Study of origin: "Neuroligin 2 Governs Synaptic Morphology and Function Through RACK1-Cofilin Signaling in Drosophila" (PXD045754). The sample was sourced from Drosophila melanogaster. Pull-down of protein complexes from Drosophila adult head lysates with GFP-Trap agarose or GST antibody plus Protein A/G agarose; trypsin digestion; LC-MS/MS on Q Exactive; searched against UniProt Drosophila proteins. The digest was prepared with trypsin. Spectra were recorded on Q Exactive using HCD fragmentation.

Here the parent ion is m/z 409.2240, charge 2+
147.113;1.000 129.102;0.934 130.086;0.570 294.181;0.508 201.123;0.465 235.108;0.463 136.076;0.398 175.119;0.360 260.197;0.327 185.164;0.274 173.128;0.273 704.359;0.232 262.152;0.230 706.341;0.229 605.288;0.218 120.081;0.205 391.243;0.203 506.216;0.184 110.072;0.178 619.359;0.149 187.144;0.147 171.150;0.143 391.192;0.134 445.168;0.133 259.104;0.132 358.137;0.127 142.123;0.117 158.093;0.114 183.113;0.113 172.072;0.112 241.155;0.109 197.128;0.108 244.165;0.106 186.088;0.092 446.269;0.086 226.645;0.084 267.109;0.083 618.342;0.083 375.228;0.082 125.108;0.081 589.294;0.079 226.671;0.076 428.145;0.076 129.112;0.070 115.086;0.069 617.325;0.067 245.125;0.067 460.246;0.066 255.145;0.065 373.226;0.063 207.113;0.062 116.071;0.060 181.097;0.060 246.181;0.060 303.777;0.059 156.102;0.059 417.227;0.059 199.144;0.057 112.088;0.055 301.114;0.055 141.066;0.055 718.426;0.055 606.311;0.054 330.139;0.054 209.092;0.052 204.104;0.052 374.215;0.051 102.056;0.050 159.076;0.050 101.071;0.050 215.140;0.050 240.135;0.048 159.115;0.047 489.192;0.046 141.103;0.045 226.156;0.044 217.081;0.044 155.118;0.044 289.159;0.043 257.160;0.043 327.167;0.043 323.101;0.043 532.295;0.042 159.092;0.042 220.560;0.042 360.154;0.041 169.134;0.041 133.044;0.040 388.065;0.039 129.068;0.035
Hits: {"LSGNADLK": 0.99}
PTMs: none
Molecular formula: C34H60N10O13
Error: -0.8 ppm
Matched intensity: 37%
Bond coverage: 5 of 7
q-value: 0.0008
Peaks accounted for:
129.102 → y1-H2O
130.086 → y1-NH3
147.113 → y1
173.128 → a2
183.113 → b2-H2O
201.123 → b2
240.135 → b3-H2O
259.104 → internal SGN
260.197 → y2
301.114 → internal NAD
330.139 → internal SGNA
358.137 → internal GNAD
375.228 → y3
617.325 → y6
704.359 → y7